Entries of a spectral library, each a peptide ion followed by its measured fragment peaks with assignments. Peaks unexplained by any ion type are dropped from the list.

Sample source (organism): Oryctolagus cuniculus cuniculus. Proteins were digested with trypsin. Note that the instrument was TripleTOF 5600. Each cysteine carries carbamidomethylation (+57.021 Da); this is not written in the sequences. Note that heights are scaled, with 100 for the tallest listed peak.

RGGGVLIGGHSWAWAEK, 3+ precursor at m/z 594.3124
<pre>
991.551 / 44 = b11
973.531 / 20 = b11-H2O
904.522 / 17 = b10
790.391 / 17 = y6
767.443 / 95 = b9
739.460 / 54 = a9
710.432 / 27 = b8
653.414 / 36 = b7
624.829 / 19 = b13++
615.829 / 19 = b13-H2O++
604.320 / 16 = y5
540.324 / 100 = b6
533.274 / 28 = y4
512.330 / 81 = a6
427.239 / 59 = b5
410.214 / 25 = b5-NH3
347.191 / 21 = y3
258.136 / 50 = y4-H2O++
159.091 / 34 = imm W
130.088 / 25 = y1-NH3
129.102 / 50 = y1-H2O
110.071 / 70 = imm H
</pre>
Assignment confidence: almost certain

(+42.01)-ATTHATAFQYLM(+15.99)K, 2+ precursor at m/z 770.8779
<pre>
1161.604 / 15 = y10-CH4SO
1134.525 / 35 = b10
1088.541 / 20 = y9
1024.547 / 36 = y9-CH4SO
1017.505 / 15 = y8
971.460 / 79 = b9
843.399 / 65 = b8
815.406 / 16 = a8
738.879 / 22 = precursor-CH4SO++
696.332 / 92 = b7
678.322 / 78 = b7-H2O
625.294 / 67 = b6
607.284 / 46 = b6-H2O
524.247 / 86 = b5
506.296 / 25 = y4-CH4SO
453.210 / 100 = b4
435.199 / 43 = b4-H2O
425.215 / 32 = a4
381.188 / 14 = int HATA
347.171 / 14 = int AFQ
343.234 / 21 = y3-CH4SO
310.152 / 16 = int THA
298.140 / 29 = b3-H2O
294.149 / 46 = y2
276.136 / 37 = y2-H2O
239.115 / 13 = int TH
230.150 / 38 = y2-CH4SO
209.104 / 25 = int HA
197.093 / 21 = b2-H2O
136.076 / 35 = imm Y
129.103 / 21 = y1-H2O
120.081 / 24 = imm F
110.072 / 77 = imm H
</pre>
Assignment confidence: almost certain